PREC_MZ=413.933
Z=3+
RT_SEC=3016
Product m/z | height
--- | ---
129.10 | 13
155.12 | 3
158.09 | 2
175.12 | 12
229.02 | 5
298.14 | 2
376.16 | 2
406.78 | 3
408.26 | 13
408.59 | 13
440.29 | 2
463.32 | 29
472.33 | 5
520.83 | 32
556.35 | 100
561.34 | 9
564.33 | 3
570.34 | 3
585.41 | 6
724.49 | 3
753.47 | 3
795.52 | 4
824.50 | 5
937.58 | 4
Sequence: KADLARLAIIR
How sure: 0.99
Modified residues: none | Chemical formula: C55H102N18O14 | Theoretical neutral mass: 1238.7823 Da | Explained intensity: 80% | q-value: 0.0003 | Source protein: 28 kDa heat- and acid-stable phosphoprotein (PDAP1, Q13442) | Position in protein: 137-147 | Stretches of unproven order: A5-R6, A8-I10
Identified fragments:
158.09 y(1)-NH3+
175.12 y(1)+
298.14 b(3)-NH3+
406.78 y(7)++
408.26 precursor-NH3+++
408.59 precursor-NH3+++ isotope
463.32 y(8)++
472.33 y(4)+
520.83 y(9)++
556.35 y(10)++
585.41 y(5)+
795.52 y(7)-NH3+

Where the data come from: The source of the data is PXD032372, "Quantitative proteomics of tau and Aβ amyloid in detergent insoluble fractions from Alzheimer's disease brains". This sample is of Homo sapiens origin. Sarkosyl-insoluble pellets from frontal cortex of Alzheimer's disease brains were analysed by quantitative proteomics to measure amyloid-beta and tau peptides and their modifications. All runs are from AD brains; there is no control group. Cleavage enzyme: Lys-N. The peptide ions were fragmented by HCD; the mass spectrometer was Orbitrap Eclipse.